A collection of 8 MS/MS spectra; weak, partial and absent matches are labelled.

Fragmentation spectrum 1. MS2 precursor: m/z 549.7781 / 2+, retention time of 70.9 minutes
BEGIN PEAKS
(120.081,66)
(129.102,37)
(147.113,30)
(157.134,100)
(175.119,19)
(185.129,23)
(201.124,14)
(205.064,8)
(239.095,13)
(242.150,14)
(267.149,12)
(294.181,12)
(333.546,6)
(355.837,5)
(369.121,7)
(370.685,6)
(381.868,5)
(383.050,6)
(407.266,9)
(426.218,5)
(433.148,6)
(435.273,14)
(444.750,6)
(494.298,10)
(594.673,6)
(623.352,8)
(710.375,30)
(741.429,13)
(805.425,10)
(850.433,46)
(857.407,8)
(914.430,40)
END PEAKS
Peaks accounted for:
147.113	y1
294.181	y2
407.266	y3
494.298	y4
710.375	y6
857.407	y7
914.430	y8
185.129	b2
242.150	b3
129.102	y1-H2O
850.433	y8-CH4SO
157.134	a2
201.124	internal SL
205.064	internal GM(+15.99)
120.081	immonium F
Proposed peptide: ALGM(+15.99)SESLFK
How sure: very high
Modified residues: oxidation on M4; Cleavages seen: 7 of 9; Organism: Homo sapiens; Precursor neutral mass: 1097.542 Da

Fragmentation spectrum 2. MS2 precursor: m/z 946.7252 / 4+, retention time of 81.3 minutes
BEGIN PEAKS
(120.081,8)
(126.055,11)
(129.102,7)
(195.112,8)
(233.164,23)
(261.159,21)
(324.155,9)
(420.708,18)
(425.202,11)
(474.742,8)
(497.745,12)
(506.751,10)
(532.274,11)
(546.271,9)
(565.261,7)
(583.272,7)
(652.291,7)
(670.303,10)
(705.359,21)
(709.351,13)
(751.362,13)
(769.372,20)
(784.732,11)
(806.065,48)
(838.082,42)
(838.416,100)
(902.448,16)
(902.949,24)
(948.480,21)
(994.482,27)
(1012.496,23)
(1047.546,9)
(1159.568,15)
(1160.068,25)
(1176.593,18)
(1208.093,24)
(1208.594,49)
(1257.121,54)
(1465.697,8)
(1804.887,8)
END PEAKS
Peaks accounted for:
705.359	y6
948.480	y8
474.742	y8++
1465.697	y14
902.448	y18++
1159.568	y24++
1208.093	y25++
838.082	y26+++
261.159	b2
129.102	y1-H2O
233.164	a2
324.155	internal PPE
425.202	internal PPET
583.272	internal PPETSA
120.081	immonium F
838.416	y26+++ isotope
902.949	y18++ isotope
1160.068	y24++ isotope
1208.594	y25++ isotope
Proposed peptide: IFPPETSASVAATPPPSTASAPAAVNSSASADKPLSNM(+15.99)K
How sure: low
Precursor neutral mass: 3782.872 Da

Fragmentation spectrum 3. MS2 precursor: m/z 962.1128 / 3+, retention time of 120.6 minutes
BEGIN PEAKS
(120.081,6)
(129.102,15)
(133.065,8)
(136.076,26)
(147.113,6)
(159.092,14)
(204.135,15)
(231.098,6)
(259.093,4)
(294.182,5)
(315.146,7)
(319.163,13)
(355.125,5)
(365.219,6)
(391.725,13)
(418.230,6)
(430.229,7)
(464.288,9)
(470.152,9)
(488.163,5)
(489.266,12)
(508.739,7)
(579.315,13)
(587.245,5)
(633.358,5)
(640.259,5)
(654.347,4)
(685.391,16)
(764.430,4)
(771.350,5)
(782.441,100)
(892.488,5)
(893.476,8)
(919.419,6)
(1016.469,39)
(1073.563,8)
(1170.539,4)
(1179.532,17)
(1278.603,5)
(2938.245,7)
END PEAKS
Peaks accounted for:
147.113	y1
204.135	y2
319.163	y3
418.230	y4
489.266	y5
685.391	y7
782.441	y8
391.725	y8++
1073.563	y10
259.093	b2
488.163	b4
771.350	b7
129.102	y1-H2O
764.430	y8-H2O
892.488	y9-H2O
893.476	y9-NH3
355.125	b3-H2O
470.152	b4-H2O
640.259	b6-H2O
231.098	a2
294.182	internal PPV
315.146	internal WQ
365.219	internal PPVA
464.288	internal PPVAV
579.315	internal PPVAVD
120.081	immonium F
136.076	immonium Y
159.092	immonium W
Proposed peptide: EENDLGLFGYWQTEEYQPPVAVDGK
How sure: high
Modified residues: none; Cleavages seen: 11 of 24; Organism: Homo sapiens; Precursor neutral mass: 2883.317 Da

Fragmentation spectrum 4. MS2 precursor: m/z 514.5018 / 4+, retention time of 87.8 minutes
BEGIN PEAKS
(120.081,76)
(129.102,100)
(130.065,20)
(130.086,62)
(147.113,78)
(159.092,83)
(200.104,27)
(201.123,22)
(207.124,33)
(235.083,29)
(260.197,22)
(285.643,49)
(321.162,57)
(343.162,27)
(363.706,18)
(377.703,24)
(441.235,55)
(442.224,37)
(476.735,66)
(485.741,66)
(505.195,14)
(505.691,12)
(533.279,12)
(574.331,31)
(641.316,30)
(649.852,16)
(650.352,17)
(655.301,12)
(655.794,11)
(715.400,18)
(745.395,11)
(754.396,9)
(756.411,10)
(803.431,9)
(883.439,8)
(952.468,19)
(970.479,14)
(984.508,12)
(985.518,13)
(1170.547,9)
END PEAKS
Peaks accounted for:
147.113	y1
754.396	b8
377.703	b8++
883.439	b9
442.224	b9++
970.479	b10
485.741	b10++
130.086	y1-NH3
952.468	b10-H2O
476.735	b10-H2O++
533.279	b11-H2O++
129.102	a2
120.081	immonium F
Proposed peptide: VGKGSLDPESIFEMMETGK
How sure: low
Precursor neutral mass: 2053.978 Da

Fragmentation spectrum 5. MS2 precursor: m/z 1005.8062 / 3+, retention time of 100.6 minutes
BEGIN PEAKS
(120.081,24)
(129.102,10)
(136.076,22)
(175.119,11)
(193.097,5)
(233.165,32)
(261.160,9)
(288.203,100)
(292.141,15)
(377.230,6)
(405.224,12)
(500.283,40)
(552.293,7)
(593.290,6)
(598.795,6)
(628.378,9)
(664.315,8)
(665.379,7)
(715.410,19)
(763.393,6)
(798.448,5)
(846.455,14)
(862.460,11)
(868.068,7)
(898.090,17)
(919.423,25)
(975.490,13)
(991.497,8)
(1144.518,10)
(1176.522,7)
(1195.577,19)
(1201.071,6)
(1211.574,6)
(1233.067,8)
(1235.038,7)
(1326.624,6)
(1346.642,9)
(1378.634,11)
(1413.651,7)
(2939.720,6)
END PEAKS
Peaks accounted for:
175.119	y1
288.203	y2
500.283	y4
628.378	y5
715.410	y6
846.455	y7
975.490	y8
1195.577	y10
1326.624	y11
1413.651	y12
261.160	b2
552.293	b5
665.379	b6
862.460	b9-CH4SO
233.165	a2
292.141	internal PGH
405.224	internal LPGH
120.081	immonium F
136.076	immonium Y
Proposed peptide: FLPGHLGM(+15.99)GLVEGYDSMGYEMSKPDLR
How sure: very high
Modified residues: oxidation on M8; Cleavages seen: 13 of 26; Organism: Homo sapiens; Precursor neutral mass: 3014.397 Da

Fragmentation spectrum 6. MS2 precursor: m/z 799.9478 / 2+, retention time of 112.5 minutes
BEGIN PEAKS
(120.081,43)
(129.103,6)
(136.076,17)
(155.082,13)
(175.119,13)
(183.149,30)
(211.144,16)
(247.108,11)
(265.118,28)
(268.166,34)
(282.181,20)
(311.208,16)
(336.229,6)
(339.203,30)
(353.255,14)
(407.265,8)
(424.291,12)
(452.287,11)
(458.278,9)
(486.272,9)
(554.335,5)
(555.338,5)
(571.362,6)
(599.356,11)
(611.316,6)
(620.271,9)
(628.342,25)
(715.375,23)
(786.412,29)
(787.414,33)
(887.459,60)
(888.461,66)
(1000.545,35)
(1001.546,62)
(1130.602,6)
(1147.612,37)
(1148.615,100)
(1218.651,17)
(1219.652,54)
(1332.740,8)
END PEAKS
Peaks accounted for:
175.119	y1
628.342	y5
715.375	y6
786.412	y7
887.459	y8
1000.545	y9
1147.612	y10
1218.651	y11
268.166	b3
452.287	b5
599.356	b6
611.316	y5-NH3
424.291	a5
571.362	a6
282.181	internal PLA
339.203	internal GPLA
120.081	immonium F
888.461	y8 isotope
Proposed peptide: IGPLAFLTASPEQVR
How sure: very high
Modified residues: none; Cleavages seen: 9 of 14; Organism: Homo sapiens; Precursor neutral mass: 1597.881 Da

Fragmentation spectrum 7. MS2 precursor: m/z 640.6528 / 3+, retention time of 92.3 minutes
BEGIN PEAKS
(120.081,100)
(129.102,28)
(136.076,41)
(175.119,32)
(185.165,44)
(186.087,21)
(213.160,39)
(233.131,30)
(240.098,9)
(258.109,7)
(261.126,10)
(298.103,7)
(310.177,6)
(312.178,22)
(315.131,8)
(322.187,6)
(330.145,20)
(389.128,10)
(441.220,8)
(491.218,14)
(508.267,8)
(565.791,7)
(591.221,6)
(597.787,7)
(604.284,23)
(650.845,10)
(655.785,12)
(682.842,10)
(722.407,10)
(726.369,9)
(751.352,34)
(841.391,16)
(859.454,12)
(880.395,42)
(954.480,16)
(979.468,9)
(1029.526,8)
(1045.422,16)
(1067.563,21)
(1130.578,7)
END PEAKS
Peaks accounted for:
175.119	y1
322.187	y2
508.267	y3
722.407	y5
859.454	y6
597.787	y9++
682.842	y11++
186.087	b2
315.131	b3
726.369	b7
1029.526	y8-CH4SO
1130.578	y9-CH4SO
565.791	y9-CH4SO++
650.845	y11-CH4SO++
298.103	b3-NH3
120.081	immonium F
Proposed peptide: ANEQLGLTSM(+15.99)HTLWFR
How sure: very high
Modified residues: oxidation on M10; Cleavages seen: 9 of 15; Organism: Homo sapiens; Precursor neutral mass: 1918.937 Da

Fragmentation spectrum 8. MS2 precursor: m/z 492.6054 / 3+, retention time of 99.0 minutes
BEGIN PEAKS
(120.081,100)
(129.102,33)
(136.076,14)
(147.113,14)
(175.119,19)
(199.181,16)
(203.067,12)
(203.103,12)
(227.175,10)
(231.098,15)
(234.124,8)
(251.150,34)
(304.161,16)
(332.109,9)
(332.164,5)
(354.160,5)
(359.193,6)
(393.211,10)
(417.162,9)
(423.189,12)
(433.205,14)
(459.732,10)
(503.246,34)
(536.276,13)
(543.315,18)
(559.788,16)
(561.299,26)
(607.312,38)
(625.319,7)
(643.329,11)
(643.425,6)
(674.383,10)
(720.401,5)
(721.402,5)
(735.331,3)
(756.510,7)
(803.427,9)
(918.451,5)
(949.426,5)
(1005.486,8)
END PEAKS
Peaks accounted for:
147.113	y1
423.189	y3
536.276	y4
607.312	y5
304.161	y5++
720.401	y6
625.319	y11++
227.175	b2
643.329	b6
129.102	y1-H2O
359.193	y3-CH4SO
543.315	y5-CH4SO
199.181	a2
332.164	internal ALM(+15.99)
417.162	internal TEAD
Proposed peptide: LLTEADLIALM(+15.99)EK
How sure: very high
Modified residues: oxidation on M11; Cleavages seen: 7 of 12; Organism: Homo sapiens; Precursor neutral mass: 1474.794 Da

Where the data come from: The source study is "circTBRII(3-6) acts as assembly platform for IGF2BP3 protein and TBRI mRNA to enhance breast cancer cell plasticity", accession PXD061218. Species of origin: Homo sapiens. Conditions of this sample: strain: MDA-MB-231; material: cell lysate; extract: RNA pull-down with biotinylated antisense probe, on-bead tryptic digest. The sample was digested using trypsin. Instrument: Orbitrap Exploris 480 (fragmentation by HCD).